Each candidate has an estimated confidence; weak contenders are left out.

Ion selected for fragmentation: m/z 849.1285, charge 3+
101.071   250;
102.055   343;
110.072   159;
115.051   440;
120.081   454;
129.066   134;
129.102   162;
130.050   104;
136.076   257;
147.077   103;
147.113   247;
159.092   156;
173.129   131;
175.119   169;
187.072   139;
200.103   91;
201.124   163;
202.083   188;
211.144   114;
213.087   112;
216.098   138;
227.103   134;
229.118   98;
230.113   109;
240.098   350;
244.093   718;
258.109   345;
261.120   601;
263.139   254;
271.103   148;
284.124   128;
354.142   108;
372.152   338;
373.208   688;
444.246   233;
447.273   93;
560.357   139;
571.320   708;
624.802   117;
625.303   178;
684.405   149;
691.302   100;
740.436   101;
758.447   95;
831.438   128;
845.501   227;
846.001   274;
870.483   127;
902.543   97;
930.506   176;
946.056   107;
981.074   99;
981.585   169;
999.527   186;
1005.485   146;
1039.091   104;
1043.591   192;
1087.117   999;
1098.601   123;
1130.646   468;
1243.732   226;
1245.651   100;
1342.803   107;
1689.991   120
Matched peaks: 147.113 [y1], 373.208 [y3], 444.246 [y4], 1130.646 [y10], 1243.732 [y11], 1342.803 [y12], 740.436 [y13^2], 1689.991 [y15], 845.501 [y15^2], 981.074 [y18^2], 1087.117 [y20^2], 115.051 [b2], 244.093 [b3], 372.152 [b4], 129.102 [y1-H2O], 354.142 [b4-H2O], 216.098 [a3], 173.129 [int SL-CO], 187.072 [int GE], 201.124 [int SL], 211.144 [int LP], 213.087 [int PD], 227.103 [int PE], 230.113 [int EQ-CO], 240.098 [int EQ-H2O], 258.109 [int EQ], 284.124 [int PDA], 447.273 [int PLHV], 560.357 [int PLHVL], 101.071 [immonium Q], 102.055 [immonium E], 110.072 [immonium H], 136.076 [immonium Y], 846.001 [y15^2 13C]
Ranked matches: {"GGEQPDASLPLHVLPLYSLLAPEK as its M+1 isotope": "high, 90%"}
PTMs: none
Explained intensity: 61%
Bond coverage: 12 of 23
Protein match: Probable ATP-dependent RNA helicase DHX37 (DHX37, Q8IY37)
Protein positions: 578-601
Precursor neutral mass: 2544.364 Da (M+1 peak)
Residues whose order the peaks leave open: P5-D6, A7-L9, P10-L11, P15-L20, P22-E23

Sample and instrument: The sample under study is from Homo sapiens. The method of fragmentation was HCD.